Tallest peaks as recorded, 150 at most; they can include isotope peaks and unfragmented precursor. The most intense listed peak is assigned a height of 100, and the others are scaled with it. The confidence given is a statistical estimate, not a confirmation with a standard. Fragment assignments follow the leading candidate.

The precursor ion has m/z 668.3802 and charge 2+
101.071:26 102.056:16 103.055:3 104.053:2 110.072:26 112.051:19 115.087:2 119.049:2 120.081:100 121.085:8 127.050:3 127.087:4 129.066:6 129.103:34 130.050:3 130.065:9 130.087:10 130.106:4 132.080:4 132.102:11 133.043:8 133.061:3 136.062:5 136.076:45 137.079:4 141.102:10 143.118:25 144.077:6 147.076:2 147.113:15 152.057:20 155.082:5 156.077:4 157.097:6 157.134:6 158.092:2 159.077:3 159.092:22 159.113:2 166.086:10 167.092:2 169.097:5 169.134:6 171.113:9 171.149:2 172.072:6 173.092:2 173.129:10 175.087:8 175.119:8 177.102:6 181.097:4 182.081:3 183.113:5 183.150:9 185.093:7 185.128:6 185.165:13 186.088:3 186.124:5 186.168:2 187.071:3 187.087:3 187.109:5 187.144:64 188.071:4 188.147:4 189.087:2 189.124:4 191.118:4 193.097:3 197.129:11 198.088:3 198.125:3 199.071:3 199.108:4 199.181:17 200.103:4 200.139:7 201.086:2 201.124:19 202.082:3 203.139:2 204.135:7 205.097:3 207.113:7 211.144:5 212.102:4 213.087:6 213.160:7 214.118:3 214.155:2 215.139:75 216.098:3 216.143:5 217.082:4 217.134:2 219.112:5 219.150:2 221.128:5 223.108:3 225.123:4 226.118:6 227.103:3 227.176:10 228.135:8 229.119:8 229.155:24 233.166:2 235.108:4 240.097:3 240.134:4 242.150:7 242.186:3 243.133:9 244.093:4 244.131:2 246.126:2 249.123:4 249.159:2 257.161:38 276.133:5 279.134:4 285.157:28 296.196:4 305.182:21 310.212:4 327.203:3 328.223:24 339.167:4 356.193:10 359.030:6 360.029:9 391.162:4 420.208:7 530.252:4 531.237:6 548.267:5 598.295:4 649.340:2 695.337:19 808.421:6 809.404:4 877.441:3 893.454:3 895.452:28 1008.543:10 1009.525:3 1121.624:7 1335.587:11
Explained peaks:
m/z 101.071: immonium Q
m/z 120.081: immonium F
m/z 121.085: immonium F isotope
m/z 186.124: y1-H2O
m/z 187.109: y1-NH3
m/z 187.144: a2
m/z 188.147: a2 isotope
m/z 197.129: b2-H2O
m/z 204.135: y1
m/z 215.139: b2
m/z 216.143: b2 isotope
m/z 305.182: y2
m/z 310.212: b3-H2O
m/z 328.223: b3
m/z 339.167: y5-H2O++
m/z 391.162: internal FQD
m/z 420.208: y3
m/z 531.237: y4-NH3
m/z 548.267: y4
m/z 695.337: y5
m/z 808.421: y6
m/z 877.441: y7-H2O
m/z 895.452: y7
m/z 1008.543: y8
m/z 1121.624: y9
Best candidate: TLLLSIFQDTK[+57.0215]
Reliability: unlikely, 35%
Not ruled out: TLLLSIFQD[+57.0215]TK - unlikely, 10%; other - possible, 55%

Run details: Material from Mus musculus was analysed. The sample: strain: NOD; material: pancreatic islets. The protease used was trypsin. Acquisition was done on timsTOF. The peak lists were processed by MaxQuant, which moves fragments of known charge to their 1+ m/z.